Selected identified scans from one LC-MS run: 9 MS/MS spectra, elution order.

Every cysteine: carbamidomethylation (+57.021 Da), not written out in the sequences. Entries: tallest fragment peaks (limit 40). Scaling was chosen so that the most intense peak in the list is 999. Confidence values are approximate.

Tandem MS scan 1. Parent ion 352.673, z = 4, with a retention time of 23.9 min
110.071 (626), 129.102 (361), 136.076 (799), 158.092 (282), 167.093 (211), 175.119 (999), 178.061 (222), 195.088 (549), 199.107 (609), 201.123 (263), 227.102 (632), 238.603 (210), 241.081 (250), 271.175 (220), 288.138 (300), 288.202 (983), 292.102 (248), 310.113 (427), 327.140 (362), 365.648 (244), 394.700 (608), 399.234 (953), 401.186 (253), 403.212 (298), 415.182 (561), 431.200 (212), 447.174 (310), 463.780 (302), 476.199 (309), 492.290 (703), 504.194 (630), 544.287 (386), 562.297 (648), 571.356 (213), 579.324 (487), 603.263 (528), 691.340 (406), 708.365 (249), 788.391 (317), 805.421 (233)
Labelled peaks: 175.119 [y1 +R], 288.202 [y2 +I], 579.324 [y4 +YQ], 708.365 [y5 +E], 805.421 [y6 +P], 403.212 [y6++], 603.263 [b6], 415.182 [b8++ +PE], 158.092 [y1-NH3], 271.175 [y2-NH3], 399.234 [y3-NH3], 562.297 [y4-NH3], 691.340 [y5-NH3], 788.391 [y6-NH3], 394.700 [y6-NH3++], 129.102 [a2], 167.093 [internal GH-CO], 195.088 [internal GH], 199.107 [internal PE-CO], 227.102 [internal PE], 310.113 [internal GHD], 447.174 [internal HDGH], 110.071 [Imm-H], 136.076 [Imm-Y]
Best hit: VGHDGHPEYQIR, 90%
Species: Homo sapiens | Stretches of unproven order: V1-H6, Y9-Q10

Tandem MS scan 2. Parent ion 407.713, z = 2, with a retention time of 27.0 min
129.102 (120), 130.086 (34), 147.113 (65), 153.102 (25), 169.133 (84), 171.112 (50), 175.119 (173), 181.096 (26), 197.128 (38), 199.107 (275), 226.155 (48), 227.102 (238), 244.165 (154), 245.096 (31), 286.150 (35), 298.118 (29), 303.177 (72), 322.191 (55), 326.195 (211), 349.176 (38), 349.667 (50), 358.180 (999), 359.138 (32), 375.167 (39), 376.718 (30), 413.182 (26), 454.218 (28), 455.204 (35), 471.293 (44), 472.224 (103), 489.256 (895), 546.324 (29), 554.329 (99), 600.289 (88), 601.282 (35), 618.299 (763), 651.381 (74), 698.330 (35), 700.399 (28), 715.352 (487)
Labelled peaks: 175.119 [y1 +R], 303.177 [y2 +Q], 489.256 [y3 +W], 618.299 [y4 +E], 715.352 [y5 +P], 358.180 [y5++], 197.128 [b2 +VP], 286.150 [y2-NH3], 600.289 [y4-H2O], 698.330 [y5-NH3], 349.176 [y5-H2O++], 349.667 [y5-NH3++], 169.133 [a2], 199.107 [internal PE-CO], 227.102 [internal PE], 413.182 [internal PEW]
Best hit: VPEWQR, 99%
Species: Homo sapiens | Stretches of unproven order: none

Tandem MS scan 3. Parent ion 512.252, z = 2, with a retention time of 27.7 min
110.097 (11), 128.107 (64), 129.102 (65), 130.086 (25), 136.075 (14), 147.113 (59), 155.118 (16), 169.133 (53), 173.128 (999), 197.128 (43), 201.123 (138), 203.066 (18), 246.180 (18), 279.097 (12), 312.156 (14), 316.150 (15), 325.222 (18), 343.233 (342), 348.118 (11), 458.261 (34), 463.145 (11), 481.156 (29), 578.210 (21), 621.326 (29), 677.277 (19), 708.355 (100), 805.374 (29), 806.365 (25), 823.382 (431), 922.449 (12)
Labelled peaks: 147.113 [y1 +K], 246.180 [y2 +V], 343.233 [y3 +P], 458.261 [y4 +D], 621.326 [y5 +Y], 708.355 [y6 +S], 823.382 [y7 +D], 922.449 [y8 +V], 201.123 [b2 +TV], 316.150 [b3 +D], 129.102 [y1-H2O], 130.086 [y1-NH3], 325.222 [y3-H2O], 805.374 [y7-H2O], 173.128 [a2], 169.133 [internal PV-CO], 197.128 [internal PV], 203.066 [internal DS], 279.097 [internal YD], 312.156 [internal DPV], 481.156 [internal DSYD], 136.075 [Imm-Y]
Best hit: TVDSYDPVK, 99%
Species: Homo sapiens | Stretches of unproven order: none

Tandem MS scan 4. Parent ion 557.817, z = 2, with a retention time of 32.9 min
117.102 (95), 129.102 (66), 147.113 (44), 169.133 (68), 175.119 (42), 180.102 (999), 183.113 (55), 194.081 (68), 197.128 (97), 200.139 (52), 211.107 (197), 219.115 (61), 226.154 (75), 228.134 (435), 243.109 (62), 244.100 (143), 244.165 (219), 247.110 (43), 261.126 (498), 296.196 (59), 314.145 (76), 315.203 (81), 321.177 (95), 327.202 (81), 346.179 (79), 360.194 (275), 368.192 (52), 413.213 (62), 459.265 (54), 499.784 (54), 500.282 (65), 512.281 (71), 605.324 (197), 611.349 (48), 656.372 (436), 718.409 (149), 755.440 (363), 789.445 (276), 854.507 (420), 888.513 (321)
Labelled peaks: 147.113 [y1 +K], 244.165 [y2 +P], 315.203 [y3 +A], 500.282 [y5 +GQ], 656.372 [y7 +VG], 755.440 [y8 +V], 854.507 [y9 +V], 261.126 [b2 +LM(ox)], 360.194 [b3 +V], 459.265 [b4 +V], 129.102 [y1-H2O], 226.154 [y2-H2O], 197.128 [b2-CH4SO], 296.196 [b3-CH4SO], 243.109 [internal GGQ], 314.145 [internal GGQA], 346.179 [internal M(ox)VV]
Best hit: LM(ox)VVVGGQAPK, 99%
Species: Homo sapiens | Stretches of unproven order: L1-M2, V5-G6, G7-Q8

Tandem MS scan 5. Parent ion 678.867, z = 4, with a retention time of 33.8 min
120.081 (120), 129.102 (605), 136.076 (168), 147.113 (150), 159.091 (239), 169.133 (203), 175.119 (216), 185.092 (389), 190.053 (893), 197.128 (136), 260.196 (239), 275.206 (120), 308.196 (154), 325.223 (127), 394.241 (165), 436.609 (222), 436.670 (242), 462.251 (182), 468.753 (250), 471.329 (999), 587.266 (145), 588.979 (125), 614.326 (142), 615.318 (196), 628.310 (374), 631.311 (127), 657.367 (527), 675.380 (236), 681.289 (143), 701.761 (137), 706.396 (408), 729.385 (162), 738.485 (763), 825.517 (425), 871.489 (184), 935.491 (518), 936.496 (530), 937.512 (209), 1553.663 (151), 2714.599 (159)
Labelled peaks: 147.113 [y1 +K], 275.206 [y2 +K], 471.329 [y4 +PV], 738.485 [y7 +PAV], 825.517 [y8 +S], 657.367 [y12++], 614.326 [y17+++], 394.241 [b4], 675.380 [b7 +PPS], 871.489 [b9 +PV], 129.102 [y1-H2O], 325.223 [internal PVK], 159.091 [Imm-W]
Best hit: KPPAPPSPVQSQSPSTNWSPAVPVKK at M+1, 90%
Species: Homo sapiens | Stretches of unproven order: K1-A4, P5-S7, P8-V9, Q10-P14, S15-W18, P20-V22, P23-V24

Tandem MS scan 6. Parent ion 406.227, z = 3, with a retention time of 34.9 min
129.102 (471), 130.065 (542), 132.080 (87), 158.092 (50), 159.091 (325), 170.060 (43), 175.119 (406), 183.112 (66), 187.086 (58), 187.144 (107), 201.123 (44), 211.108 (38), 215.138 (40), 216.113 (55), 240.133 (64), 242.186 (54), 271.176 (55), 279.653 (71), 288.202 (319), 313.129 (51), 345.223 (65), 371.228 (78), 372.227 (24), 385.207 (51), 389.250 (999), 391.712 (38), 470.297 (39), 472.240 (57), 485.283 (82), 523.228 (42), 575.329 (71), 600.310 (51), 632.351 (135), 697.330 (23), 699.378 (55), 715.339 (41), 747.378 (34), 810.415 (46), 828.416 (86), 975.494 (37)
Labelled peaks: 175.119 [y1 +R], 288.202 [y2 +L], 389.250 [y3 +T], 575.329 [y4 +W], 632.351 [y5 +G], 747.378 [y6 +D], 975.494 [y8 +EV], 242.186 [b2 +IK], 371.228 [b3 +E], 470.297 [b4 +V], 158.092 [y1-NH3], 271.176 [y2-NH3], 372.227 [y3-NH3], 279.653 [y4-NH3++], 810.415 [b7-H2O], 187.144 [internal TL-CO], 215.138 [internal TL], 472.240 [internal KEVD], 159.091 [Imm-W]
Best hit: IKEVDGWTLR, 98%
Species: Homo sapiens | Stretches of unproven order: I1-K2

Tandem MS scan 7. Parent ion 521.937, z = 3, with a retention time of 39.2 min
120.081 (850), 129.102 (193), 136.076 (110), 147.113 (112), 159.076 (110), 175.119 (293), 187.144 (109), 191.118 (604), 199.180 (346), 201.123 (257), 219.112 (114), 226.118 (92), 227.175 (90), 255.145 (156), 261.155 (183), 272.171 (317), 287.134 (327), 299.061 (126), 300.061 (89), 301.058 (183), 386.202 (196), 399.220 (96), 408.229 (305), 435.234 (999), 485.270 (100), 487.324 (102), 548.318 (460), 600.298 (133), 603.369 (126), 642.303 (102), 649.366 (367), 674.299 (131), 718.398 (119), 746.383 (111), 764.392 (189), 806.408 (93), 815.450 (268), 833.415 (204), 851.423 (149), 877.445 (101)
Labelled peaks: 175.119 [y1 +R], 272.171 [y2 +P], 435.234 [y3 +Y], 548.318 [y4 +I], 649.366 [y5 +T], 764.392 [y6 +D], 851.423 [y7 +S], 159.076 [b2 +TG], 287.134 [b3 +Q], 386.202 [b4 +V], 485.270 [b5 +V], 600.298 [b6 +D], 255.145 [y2-NH3], 746.383 [y6-H2O], 833.415 [y7-H2O], 201.123 [internal IS], 136.076 [Imm-Y]
Best hit: TGQVVDISDTIYPR, 99%
Species: Homo sapiens | Stretches of unproven order: T1-G2

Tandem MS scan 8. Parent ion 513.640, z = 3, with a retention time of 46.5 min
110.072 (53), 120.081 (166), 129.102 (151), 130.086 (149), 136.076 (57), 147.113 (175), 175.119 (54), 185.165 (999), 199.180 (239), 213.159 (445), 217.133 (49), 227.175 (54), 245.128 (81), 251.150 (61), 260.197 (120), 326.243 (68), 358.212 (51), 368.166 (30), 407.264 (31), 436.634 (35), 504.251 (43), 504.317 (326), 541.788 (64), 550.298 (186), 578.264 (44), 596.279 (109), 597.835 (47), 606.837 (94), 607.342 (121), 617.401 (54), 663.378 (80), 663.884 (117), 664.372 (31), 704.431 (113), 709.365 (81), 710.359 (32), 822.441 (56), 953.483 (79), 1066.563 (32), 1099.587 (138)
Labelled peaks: 147.113 [y1 +K], 260.197 [y2 +L], 407.264 [y3 +F], 504.317 [y4 +P], 617.401 [y5 +L], 704.431 [y6 +S], 1099.587 [y10], 550.298 [y10++], 606.837 [y11++ +I], 663.378 [y12++ +L], 213.159 [b2 +LV], 326.243 [b3 +L], 129.102 [y1-H2O], 130.086 [y1-NH3], 541.788 [y10-NH3++], 597.835 [y11-H2O++], 185.165 [a2], 199.180 [internal LI-CO], 217.133 [internal PF-CO], 227.175 [internal LI], 245.128 [internal PF], 358.212 [internal LPF], 110.072 [Imm-H], 120.081 [Imm-F], 607.342 [y11++ isotope], 663.884 [y12++ isotope]
Best hit: LVLIGSNHSLPFLK at M+1, 90%
Species: Homo sapiens | Stretches of unproven order: L1-V2, G5-H8

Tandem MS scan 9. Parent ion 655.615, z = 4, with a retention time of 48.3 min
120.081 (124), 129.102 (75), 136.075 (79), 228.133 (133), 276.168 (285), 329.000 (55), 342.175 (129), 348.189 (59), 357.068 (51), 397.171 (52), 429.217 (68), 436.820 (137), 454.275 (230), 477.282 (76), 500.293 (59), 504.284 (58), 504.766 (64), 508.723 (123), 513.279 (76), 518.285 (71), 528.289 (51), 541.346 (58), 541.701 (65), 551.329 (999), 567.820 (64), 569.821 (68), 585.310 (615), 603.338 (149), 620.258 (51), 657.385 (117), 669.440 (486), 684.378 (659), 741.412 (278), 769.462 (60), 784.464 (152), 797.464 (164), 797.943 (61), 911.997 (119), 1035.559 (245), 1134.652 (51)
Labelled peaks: 669.440 [y6], 784.464 [y7 +D], 1035.559 [y10 +GGH], 518.285 [y10++], 1134.652 [y11 +V], 567.820 [y11++], 603.338 [y12++ +A], 741.412 [y14++ +LY], 797.943 [y15++ +L], 911.997 [y17++ +NN], 429.217 [b5], 528.289 [b6 +V], 585.310 [b7 +G], 684.378 [b8 +V], 797.464 [b9 +L], 513.279 [b11++ +NN], 569.821 [b12++ +L], 129.102 [y1-H2O], 504.766 [b11-NH3++], 500.293 [a6], 769.462 [a9], 228.133 [internal LN], 342.175 [internal LNN], 348.189 [internal LYA], 504.284 [internal NLLY], 136.075 [Imm-Y]
Best hit: RSGAGVGVLNNLLYAVGGHDGPLVRK, 90%
Species: Homo sapiens | Stretches of unproven order: R1-G5, L13-Y14, G17-H19, G21-K26

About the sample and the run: Derived from Homo sapiens. Proteolytic enzyme: trypsin. Ion dissociation was performed by HCD.